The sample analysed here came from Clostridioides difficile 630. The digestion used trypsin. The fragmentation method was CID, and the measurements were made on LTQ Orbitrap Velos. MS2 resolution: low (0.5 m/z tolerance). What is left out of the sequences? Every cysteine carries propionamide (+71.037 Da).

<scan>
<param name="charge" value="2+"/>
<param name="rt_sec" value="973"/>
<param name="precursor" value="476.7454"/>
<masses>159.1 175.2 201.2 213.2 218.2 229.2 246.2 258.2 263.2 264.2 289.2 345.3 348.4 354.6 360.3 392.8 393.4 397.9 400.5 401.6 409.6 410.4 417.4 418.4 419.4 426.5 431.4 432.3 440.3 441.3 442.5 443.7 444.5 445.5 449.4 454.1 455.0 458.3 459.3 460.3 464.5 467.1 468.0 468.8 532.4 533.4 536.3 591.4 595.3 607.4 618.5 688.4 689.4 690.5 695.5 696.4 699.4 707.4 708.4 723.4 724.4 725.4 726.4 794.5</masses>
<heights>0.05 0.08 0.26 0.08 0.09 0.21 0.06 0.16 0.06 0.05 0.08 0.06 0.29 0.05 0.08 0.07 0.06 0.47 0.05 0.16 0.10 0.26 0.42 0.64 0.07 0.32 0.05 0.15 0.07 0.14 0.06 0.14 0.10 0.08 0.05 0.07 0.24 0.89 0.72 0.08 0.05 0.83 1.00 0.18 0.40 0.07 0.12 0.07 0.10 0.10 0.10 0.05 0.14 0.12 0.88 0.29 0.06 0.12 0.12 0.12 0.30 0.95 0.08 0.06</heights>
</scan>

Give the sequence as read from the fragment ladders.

A precursor at m/z 476.7454 with charge 2+ means a neutral mass of 951.476 Da.

From the C-terminus, the y series, with water plus one proton (19.018) as its origin:
y1 175.2: +156.2 = R
y2 289.2: +114.0 = N
y3 417.4: +128.2 = K/Q
y4 532.4: +115.0 = D
y5 695.5: +163.1 = Y
y6 794.5: +99.0 = V
The whole peptide (MH+) lies 158.0 above the last y ion, matching a gap that fits A + S, or G + T (order open)

b fragments, read from the N-terminus, starting with one proton (1.007):
b2 159.1: +158.1 = a gap that fits A + S, or G + T (order open)
b3 258.2: +99.1 = V
b5 536.3: +278.1 = a gap that fits D + Y, or F + M, or M + M(+15.99) (order open)
From the last b ion to the whole peptide (MH+, less water): 398.2 = a gap (residues unknown)

That gives [gap 158.1]VYD(K/Q)NR; these steps do not settle the rest.

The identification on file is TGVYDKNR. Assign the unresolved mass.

158.1 = TG (calculated 158.069)
The whole peptide comes to 951.477 Da, against 951.476 measured.

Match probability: 0.99
Matched peaks: 159.1 -> b_2, 175.2 -> y_1, 258.2 -> b_3, 289.2 -> y_2, 348.4 -> y_5(2+), 397.9 -> y_6(2+), 417.4 -> y_3, 426.5 -> y_7(2+), 468.0 -> precursor-18(2+), 532.4 -> y_4, 533.4 -> y_4+i, 536.3 -> b_5, 695.5 -> y_5, 696.4 -> y_5+i, 794.5 -> y_6